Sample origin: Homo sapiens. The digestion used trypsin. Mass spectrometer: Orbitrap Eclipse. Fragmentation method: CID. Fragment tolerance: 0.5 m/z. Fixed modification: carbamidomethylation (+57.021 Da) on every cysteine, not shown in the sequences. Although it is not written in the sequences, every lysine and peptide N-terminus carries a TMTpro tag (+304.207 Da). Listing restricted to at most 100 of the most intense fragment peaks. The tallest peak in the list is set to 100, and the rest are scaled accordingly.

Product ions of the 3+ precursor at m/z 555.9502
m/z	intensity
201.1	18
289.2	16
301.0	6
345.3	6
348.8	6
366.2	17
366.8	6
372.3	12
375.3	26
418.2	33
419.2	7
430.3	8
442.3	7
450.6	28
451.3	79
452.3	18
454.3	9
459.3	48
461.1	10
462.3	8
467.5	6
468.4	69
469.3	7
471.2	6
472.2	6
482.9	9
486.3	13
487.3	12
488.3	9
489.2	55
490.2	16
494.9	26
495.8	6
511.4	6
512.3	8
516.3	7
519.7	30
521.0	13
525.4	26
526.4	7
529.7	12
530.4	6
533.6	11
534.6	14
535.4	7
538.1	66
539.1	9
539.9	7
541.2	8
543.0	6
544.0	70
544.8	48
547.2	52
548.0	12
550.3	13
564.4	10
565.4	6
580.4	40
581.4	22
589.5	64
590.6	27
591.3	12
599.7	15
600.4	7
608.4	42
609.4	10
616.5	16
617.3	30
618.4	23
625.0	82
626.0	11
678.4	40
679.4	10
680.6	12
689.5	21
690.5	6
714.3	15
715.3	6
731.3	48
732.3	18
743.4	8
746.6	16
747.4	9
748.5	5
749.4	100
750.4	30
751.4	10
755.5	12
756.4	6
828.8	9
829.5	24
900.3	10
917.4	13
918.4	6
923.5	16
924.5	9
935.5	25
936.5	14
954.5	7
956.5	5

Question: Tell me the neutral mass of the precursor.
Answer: 1664.829 Da, which is the difference m/z − 1.00728 multiplied by 3.

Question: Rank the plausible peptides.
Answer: ELMAWNQAENR (99%)

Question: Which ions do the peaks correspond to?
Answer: 289.2 y2, 366.2 y6++, 418.2 y3, 419.2 y3 isotope, 459.3 y7++, 468.4 b5++, 471.2 y4-H2O, 472.2 y4-NH3, 489.2 y4, 490.2 y4 isotope, 494.9 y8++, 516.3 b6-H2O++, 525.4 b6++, 580.4 b7-H2O++, 589.5 b7++, 617.3 y5, 625.0 b8++, 678.4 b3, 679.4 b3 isotope, 689.5 b9++, 714.3 y6-NH3, 715.3 y6-NH3 isotope, 731.3 y6, 732.3 y6 isotope, 746.6 b10++, 749.4 b4, 750.4 b4 isotope, 917.4 y7, 918.4 y7 isotope, 935.5 b5, 936.5 b5 isotope

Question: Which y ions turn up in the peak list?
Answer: y2, y3, y4, y5, y6, y7 and y8.